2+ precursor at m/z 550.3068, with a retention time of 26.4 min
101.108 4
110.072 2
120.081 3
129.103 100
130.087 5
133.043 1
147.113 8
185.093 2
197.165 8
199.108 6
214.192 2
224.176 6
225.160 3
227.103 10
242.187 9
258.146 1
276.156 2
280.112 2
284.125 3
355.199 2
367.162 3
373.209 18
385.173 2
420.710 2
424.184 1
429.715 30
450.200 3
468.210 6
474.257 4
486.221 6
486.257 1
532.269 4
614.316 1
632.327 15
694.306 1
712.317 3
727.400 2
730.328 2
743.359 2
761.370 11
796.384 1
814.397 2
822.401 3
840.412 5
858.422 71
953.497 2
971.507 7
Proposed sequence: KLPEGTTPEK (prob. 90%)
Mods: none
Monoisotopic mass: 1098.5921 Da
Matched intensity: 88%
Bond coverage: 8 of 9
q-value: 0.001
Protein: Serotransferrin (Tf, Q921I1)
Protein's organism: Mus musculus
Precursor neutral mass: 1098.599 Da
Residues whose order the peaks leave open: G5-T6
Ions assigned: y1 147.113; y2 276.156; y3 373.209; y4 474.257; y6 632.327; y7 761.370; y8 858.422; y8++ 429.715; y9 971.507; y9++ 486.257; b2 242.187; b7 727.400; b9 953.497; y1-H2O 129.103; y1-NH3 130.087; y2-H2O 258.146; y3-H2O 355.199; y6-H2O 614.316; y7-H2O 743.359; y8-H2O 840.412; y8-H2O++ 420.710; b2-H2O 224.176; b2-NH3 225.160; a1 101.108; a2 214.192; int TP 199.108; int PE 227.103; int PEG 284.125; int PEGT 385.173; int PEGTT 486.221

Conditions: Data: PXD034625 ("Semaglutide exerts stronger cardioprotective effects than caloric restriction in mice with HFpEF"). Organism: Mus musculus. Conditions of this sample: material: blood plasma. For digestion, trypsin was used. Precursors were fragmented using HCD.